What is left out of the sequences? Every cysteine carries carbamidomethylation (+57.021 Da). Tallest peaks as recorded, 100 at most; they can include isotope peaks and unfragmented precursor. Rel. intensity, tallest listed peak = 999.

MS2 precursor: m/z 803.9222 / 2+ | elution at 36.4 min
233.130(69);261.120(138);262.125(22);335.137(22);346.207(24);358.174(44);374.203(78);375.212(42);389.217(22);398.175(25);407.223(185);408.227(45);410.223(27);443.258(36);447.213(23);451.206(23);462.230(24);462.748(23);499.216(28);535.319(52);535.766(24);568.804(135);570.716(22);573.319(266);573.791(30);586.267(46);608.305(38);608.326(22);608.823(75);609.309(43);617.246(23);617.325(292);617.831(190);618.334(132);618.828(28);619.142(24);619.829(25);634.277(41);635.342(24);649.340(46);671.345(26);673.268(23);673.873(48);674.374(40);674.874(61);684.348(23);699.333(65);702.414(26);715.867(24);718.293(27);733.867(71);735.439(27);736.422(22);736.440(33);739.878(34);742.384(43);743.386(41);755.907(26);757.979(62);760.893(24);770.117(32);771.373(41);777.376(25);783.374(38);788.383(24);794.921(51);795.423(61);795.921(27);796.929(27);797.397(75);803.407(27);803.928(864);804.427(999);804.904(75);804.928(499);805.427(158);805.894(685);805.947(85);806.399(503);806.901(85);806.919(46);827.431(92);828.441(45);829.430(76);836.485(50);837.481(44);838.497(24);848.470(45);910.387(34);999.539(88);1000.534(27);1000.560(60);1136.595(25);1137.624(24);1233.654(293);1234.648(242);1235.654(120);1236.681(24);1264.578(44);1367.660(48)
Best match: PYIPHYTSLKPYK 99%
Molecular formula: C79H115N17O19; Bond coverage: 9 of 12
Peak labels: 233.130 = a2 | 261.120 = b2 | 262.125 = b2+i | 346.207 = a3 | 374.203 = b3 | 389.217 = y3-18 | 398.175 = internal-PHY | 407.223 = y3 | 408.227 = y3+i | 410.223 = y7-17^2 | 535.319 = y4 | 568.804 = y9^2 | 608.326 = b5 | 608.823 = y10-17^2 | 617.325 = y10^2 | 617.831 = y10^2+i | 618.334 = y10^2+2i | 649.340 = b11^2 | 673.873 = y11^2 | 674.374 = y11^2+i | 674.874 = y11^2+2i | 735.439 = y6 | 771.373 = b6 | 794.921 = prec-18^2 | 795.423 = prec-17^2 | 795.921 = prec-17^2+i | 803.928 = prec^2 | 804.427 = prec^2+i | 804.928 = prec^2+2i | 805.427 = prec^2+3i | 836.485 = y7 | 837.481 = y7+i | 999.539 = y8 | 1000.534 = y8+i | 1136.595 = y9 | 1233.654 = y10 | 1234.648 = y10+i | 1235.654 = y10+2i

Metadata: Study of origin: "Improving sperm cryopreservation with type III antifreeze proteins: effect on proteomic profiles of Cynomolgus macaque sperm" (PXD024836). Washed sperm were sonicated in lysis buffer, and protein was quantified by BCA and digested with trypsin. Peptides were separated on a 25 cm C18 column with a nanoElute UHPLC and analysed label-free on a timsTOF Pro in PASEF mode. Enzymatic digestion was performed using trypsin. Source instrument: timsTOF Pro.